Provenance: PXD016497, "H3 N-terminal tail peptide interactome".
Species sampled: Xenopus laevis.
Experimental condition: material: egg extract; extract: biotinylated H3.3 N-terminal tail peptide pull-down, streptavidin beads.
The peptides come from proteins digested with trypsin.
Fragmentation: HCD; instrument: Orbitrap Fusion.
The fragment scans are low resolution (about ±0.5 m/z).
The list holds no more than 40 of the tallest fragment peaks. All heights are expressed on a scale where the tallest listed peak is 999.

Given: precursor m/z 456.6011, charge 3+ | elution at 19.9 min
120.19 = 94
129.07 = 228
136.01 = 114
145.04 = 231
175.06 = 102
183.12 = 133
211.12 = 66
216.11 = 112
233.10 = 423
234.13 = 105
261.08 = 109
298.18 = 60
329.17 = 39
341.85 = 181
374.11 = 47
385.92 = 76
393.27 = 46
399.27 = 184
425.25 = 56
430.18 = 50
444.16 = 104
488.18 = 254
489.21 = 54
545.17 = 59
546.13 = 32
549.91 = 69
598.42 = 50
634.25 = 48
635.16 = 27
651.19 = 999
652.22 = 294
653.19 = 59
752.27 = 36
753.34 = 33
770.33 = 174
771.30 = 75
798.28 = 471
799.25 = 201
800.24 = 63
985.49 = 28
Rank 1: TAPLSKPSAAPLSK (0.90)
Modified residues: none
Formula: C61H106N16O19
Calculated mass: 1366.7820 Da
Precursor mass error: -0.4 ppm
Bonds covered: 5 of 13
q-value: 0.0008
Residues the ladder does not order: T1-A2, S5-K6, P7-A10, P11-K14
Assigned peaks: 444.16 -> y_4; 770.33 -> y_8; 385.92 -> y_8^2; 985.49 -> y_10 +SK; 549.91 -> y_11^2 +L; 399.27 -> y_12^3 +P; 129.07 -> y_1-H2O; 216.11 -> y_2-H2O; 752.27 -> y_8-H2O; 145.04 -> a_2; 771.30 -> y_8 13C